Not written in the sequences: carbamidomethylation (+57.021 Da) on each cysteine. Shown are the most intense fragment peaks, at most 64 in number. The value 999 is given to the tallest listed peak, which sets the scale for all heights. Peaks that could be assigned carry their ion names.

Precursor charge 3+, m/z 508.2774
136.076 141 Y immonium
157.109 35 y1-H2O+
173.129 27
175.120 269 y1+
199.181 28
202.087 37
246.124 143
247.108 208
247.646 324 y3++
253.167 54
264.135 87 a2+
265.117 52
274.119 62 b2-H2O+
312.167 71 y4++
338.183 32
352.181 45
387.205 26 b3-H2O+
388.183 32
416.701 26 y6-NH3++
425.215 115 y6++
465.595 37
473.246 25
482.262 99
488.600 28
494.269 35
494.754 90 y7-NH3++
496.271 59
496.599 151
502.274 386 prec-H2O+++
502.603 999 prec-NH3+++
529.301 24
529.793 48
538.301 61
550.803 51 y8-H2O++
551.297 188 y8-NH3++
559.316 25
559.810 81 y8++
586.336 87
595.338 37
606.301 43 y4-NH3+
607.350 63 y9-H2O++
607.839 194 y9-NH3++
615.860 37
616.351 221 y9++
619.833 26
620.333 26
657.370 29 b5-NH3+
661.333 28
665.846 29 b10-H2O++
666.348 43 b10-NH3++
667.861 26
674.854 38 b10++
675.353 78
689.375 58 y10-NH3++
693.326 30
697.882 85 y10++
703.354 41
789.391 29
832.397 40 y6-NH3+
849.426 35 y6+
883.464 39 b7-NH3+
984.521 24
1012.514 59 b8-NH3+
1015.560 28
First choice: QYLLRPQ(deam)EYRR (98%)
Chemical formula: C68H107N21O19; Monoisotopic mass: 1521.8052 Da; Intensity explained: 69%; Bonds covered: 7 of 10; Source protein: Gamma-crystallin C (CRYGC, P07315); Position in protein: 143-153; Observed mass: 1521.810 Da; Residues the ladder does not order: L4-R5, P6-Q7, Y9-R10

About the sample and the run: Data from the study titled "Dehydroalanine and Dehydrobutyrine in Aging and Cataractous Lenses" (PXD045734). The sample material stems from Homo sapiens. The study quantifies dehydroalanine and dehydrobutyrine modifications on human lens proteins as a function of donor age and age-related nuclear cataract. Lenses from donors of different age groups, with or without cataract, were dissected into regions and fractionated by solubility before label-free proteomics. Lens regions homogenized and split into water-soluble, urea-soluble and urea-insoluble fractions; reduced, alkylated, trypsin-digested, STAGE-tip cleaned; nanoLC C18 90-min gradient, Q Exactive Plus, data-dependent HCD MS/MS. Sample conditions: material: lens fiber cells; extract: urea-insoluble fraction; lens region: inner nucleus. Digestion was done with trypsin. The method of fragmentation was HCD.